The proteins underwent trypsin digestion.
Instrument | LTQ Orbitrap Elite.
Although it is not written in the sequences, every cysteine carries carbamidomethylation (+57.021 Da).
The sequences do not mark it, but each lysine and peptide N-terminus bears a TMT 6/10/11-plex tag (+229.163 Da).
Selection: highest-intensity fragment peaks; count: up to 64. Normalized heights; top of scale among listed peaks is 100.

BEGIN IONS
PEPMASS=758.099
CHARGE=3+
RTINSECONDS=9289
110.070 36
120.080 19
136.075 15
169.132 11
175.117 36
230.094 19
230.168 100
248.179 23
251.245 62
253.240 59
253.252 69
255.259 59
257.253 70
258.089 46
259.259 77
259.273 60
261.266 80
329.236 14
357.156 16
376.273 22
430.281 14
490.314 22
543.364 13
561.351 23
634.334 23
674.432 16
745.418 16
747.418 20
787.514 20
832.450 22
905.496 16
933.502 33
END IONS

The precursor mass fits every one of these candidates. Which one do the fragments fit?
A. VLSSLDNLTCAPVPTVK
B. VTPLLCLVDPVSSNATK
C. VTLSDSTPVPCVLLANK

(C)
Per candidate, the matched b and y ions number 2 for A, 3 for B and 11 for C.

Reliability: 99%
Marked peaks: 376.273 is y1; 490.314 is y2; 561.351 is y3; 674.432 is y4; 787.514 is y5; 329.236 is b1; 430.281 is b2; 543.364 is b3; 745.418 is b5; 832.450 is b6; 933.502 is b7; 230.168 is cleaved tag